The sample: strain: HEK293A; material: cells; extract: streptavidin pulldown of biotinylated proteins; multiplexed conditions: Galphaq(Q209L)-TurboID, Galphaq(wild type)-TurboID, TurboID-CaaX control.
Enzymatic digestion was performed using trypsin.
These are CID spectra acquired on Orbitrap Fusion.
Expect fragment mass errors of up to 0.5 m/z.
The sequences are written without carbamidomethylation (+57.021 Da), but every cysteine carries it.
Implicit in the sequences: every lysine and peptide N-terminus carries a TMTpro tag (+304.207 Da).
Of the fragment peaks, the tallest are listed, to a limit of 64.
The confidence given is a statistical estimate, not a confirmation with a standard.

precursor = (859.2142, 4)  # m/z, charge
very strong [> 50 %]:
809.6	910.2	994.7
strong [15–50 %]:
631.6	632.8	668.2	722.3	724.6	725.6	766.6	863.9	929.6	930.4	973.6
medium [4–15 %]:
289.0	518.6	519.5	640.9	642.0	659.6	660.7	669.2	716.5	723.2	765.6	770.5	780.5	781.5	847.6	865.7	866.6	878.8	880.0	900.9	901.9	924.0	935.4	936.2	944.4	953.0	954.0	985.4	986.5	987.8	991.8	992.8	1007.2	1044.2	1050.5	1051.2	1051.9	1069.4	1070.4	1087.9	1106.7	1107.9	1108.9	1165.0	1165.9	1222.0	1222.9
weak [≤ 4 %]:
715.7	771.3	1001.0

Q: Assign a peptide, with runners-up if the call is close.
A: ELTTEIDNNIEQISSYKSEITELR (99%)

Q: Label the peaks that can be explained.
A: 518.6 y(4), 519.5 a(2), 631.6 y(5), 668.2 b(9)++, 722.3 y(9)++, 724.6 b(10)++, 765.6 y(10)++, 847.6 y(7), 865.7 y(12)++, 878.8 b(5), 880.0 b(5) iso1, 987.8 b(15)-H2O++, 991.8 b(6), 992.8 b(6) iso1, 1069.4 b(16)-H2O++, 1106.7 b(7), 1107.9 y(16)++, 1165.0 y(17)++

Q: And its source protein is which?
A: Keratin, type I cytoskeletal 10 (KRT10, P13645), residues 346 to 369.

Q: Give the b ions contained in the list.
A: b5, b6, b7, b9 and b10.

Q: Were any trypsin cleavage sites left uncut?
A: Number missed: 1, directly after K17.

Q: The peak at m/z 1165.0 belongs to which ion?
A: m/z 1165.0 corresponds to y(17)++, i.e. the last 17 residues (NNIEQISSYKSEITELR), charge 2+.